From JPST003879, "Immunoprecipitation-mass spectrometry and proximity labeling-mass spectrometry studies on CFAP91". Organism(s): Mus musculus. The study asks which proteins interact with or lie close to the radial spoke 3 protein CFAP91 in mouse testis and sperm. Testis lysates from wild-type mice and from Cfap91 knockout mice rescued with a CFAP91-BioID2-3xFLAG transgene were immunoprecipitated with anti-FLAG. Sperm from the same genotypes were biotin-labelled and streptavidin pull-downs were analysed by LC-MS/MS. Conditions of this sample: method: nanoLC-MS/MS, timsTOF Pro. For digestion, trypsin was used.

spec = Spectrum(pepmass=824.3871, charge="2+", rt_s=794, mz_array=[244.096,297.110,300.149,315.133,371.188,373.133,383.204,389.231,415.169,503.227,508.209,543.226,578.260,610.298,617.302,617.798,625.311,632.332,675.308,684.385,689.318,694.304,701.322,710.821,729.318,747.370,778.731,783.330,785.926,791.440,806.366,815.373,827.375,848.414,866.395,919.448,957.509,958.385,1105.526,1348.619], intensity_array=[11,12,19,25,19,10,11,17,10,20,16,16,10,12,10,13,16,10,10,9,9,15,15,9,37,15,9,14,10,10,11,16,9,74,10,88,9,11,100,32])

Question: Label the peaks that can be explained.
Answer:
- y5, 632.332
- y6 +D, 747.370
- y7 +T, 848.414
- y8 +A, 919.448
- y9 +W, 1105.526
- y10++ +Q, 617.302
- y11 +D, 1348.619
- b6, 729.318
- y12-H2O++, 701.322
- b7-NH3, 783.330
- precursor-H2O++, 815.373
- y10++ isotope, 617.798

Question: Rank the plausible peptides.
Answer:
  EVADQWATDGWELK (confident, 99%)

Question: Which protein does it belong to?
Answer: Calmegin (Clgn, P52194), residues 434 to 447.

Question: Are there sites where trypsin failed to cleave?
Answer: None.

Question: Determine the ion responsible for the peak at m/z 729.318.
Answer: m/z 729.318 is assigned as b6, that is, the first 6 residues (EVADQW), charge 1+.